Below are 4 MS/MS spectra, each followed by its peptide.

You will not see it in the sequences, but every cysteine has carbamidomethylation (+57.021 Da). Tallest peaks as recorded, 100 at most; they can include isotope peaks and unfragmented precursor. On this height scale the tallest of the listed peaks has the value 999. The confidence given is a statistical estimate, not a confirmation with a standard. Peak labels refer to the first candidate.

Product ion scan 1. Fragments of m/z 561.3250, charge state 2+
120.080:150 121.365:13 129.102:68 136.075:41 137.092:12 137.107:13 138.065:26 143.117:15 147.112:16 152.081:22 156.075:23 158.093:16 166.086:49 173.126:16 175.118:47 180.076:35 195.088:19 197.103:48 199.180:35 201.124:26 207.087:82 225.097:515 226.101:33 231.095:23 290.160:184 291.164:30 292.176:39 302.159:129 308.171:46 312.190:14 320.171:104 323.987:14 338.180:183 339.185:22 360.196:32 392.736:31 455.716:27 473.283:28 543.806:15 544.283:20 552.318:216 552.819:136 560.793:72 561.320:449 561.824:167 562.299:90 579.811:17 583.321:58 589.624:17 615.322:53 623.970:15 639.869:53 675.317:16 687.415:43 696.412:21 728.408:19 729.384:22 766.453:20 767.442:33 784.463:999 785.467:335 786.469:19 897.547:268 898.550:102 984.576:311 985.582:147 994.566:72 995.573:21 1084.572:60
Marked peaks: 175.118 y1, 360.196 y3, 473.283 y4, 687.415 y6, 784.463 y7, 392.736 y7++, 897.547 y8, 984.576 y9, 225.097 b2, 338.180 b3, 158.093 y1-NH3, 766.453 y7-H2O, 767.442 y7-NH3, 207.087 b2-H2O, 320.171 b3-H2O, 197.103 a2, 552.318 parent-H2O++, 561.320 parent++, 173.126 internal SI-CO, 201.124 internal SI, 312.190 internal IPT, 226.101 b2 isotope, 339.185 b3 isotope, 552.819 parent-H2O++ isotope, 561.824 parent++ isotope, 785.467 y7 isotope, 786.469 y7 2nd isotope, 898.550 y8 isotope, 985.582 y9 isotope
Proposed peptides: {"HSIPTLLANR": "99%"}

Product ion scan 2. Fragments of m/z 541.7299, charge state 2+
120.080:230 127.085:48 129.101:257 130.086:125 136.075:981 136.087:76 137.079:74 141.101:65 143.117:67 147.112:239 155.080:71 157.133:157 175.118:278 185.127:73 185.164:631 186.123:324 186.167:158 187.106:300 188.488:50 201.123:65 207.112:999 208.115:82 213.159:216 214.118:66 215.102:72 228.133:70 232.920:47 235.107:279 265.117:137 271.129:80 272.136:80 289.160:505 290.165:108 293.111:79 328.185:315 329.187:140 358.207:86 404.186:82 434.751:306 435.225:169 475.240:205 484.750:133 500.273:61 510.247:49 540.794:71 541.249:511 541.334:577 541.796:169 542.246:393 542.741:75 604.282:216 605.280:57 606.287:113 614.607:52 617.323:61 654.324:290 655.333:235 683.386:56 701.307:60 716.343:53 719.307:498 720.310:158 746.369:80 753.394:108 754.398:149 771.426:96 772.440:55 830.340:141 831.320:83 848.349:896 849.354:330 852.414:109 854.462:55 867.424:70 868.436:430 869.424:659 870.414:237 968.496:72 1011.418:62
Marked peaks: 175.118 y1, 289.160 y2, 475.240 y3, 604.282 y4, 719.307 y5, 848.349 y6, 1011.418 y7, 235.107 b2, 830.340 y6-H2O, 831.320 y6-NH3, 207.112 a2, 265.117 internal YE-CO, 293.111 internal YE, 136.075 imm(Y), 137.079 imm(Y) isotope, 208.115 a2 isotope, 290.165 y2 isotope, 605.280 y4 isotope, 720.310 y5 isotope, 849.354 y6 isotope
Proposed peptides: {"AYEDEWNR": "99%"}

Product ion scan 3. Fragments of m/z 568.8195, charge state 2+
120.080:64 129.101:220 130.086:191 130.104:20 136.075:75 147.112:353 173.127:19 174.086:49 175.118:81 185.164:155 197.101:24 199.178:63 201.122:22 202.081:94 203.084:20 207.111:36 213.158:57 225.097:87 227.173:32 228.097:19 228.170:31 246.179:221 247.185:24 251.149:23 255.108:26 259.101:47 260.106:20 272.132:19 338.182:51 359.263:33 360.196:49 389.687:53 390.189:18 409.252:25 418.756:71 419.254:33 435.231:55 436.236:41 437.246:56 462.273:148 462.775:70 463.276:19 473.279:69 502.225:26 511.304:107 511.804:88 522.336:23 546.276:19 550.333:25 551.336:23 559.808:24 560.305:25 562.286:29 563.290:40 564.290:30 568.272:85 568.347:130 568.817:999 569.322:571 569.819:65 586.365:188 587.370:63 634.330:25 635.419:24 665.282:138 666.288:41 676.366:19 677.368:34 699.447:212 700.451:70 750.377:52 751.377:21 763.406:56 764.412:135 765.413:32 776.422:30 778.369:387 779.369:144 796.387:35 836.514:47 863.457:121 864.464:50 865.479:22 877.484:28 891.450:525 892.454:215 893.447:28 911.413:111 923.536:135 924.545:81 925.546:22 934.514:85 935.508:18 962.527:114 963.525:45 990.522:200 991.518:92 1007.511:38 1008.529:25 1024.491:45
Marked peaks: 147.112 y1, 246.179 y2, 359.263 y3, 511.304 y8++, 272.132 b2, 502.225 b4, 665.282 b5, 778.369 b6, 389.687 b6++, 891.450 b7, 990.522 b8, 129.101 y1-H2O, 130.086 y1-NH3, 228.170 y2-H2O, 255.108 b2-NH3, 750.377 a6, 863.457 a7, 962.527 a8, 559.808 parent-H2O++, 560.305 parent-NH3++, 568.817 parent++, 136.075 imm(Y), 130.104 y1-H2O isotope, 247.185 y2 isotope, 390.189 b6++ isotope, 511.804 y8++ isotope, 569.322 parent++ isotope, 569.819 parent++ 2nd isotope, 666.288 b5 isotope, 751.377 a6 isotope, 779.369 b6 isotope, 864.464 a7 isotope, 892.454 b7 isotope, 963.525 a8 isotope, 991.518 b8 isotope
Proposed peptides: {"DRTEYLLVK": "99%"}

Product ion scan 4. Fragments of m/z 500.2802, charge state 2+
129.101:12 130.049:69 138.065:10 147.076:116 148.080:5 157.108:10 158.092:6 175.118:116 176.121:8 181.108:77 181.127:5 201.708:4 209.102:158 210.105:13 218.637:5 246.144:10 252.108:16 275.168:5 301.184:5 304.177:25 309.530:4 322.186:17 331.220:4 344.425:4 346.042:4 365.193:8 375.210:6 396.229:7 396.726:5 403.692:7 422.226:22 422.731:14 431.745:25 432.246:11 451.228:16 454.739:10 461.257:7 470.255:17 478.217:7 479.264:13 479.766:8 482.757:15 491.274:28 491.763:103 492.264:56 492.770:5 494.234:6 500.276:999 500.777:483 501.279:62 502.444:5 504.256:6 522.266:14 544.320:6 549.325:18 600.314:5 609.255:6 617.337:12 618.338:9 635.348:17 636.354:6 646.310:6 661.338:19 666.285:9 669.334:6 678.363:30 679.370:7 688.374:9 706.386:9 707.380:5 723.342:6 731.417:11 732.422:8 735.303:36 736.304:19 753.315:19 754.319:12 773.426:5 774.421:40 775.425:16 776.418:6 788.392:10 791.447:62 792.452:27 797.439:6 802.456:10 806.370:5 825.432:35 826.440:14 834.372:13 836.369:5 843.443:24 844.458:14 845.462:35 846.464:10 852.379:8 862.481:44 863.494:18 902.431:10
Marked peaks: 175.118 y1, 331.220 y2, 549.325 y4, 275.168 y4++, 678.363 y5, 791.447 y6, 396.229 y6++, 862.481 y7, 431.745 y7++, 209.102 b2, 322.186 b3, 451.228 b4, 522.266 b5, 669.334 b6, 825.432 b7, 157.108 y1-H2O, 158.092 y1-NH3, 461.257 y3-NH3, 661.338 y5-NH3, 773.426 y6-H2O, 774.421 y6-NH3, 845.462 y7-NH3, 304.177 b3-H2O, 504.256 b5-H2O, 181.108 a2, 797.439 a7, 491.274 parent-H2O++, 491.763 parent-NH3++, 500.276 parent++, 375.210 internal AFR, 176.121 y1 isotope, 210.105 b2 isotope, 432.246 y7++ isotope, 492.264 parent-NH3++ isotope, 492.770 parent-NH3++ 2nd isotope, 500.777 parent++ isotope, 501.279 parent++ 2nd isotope, 679.370 y5 isotope, 775.425 y6-NH3 isotope, 792.452 y6 isotope, 826.440 b7 isotope, 846.464 y7-NH3 isotope
Proposed peptides: {"HAIEAFRR": "99%"}

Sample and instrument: Species of origin: Caenorhabditis elegans. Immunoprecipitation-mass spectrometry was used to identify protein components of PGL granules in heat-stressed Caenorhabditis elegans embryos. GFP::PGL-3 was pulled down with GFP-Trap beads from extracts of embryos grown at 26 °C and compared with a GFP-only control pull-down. Conditions of this sample: material: embryos; treatment: heat stress (26 °C); extract: GFP-Trap immunoprecipitation. Protein cleavage by trypsin. Instrument used: Orbitrap Exploris 480. Fragmentation used: HCD.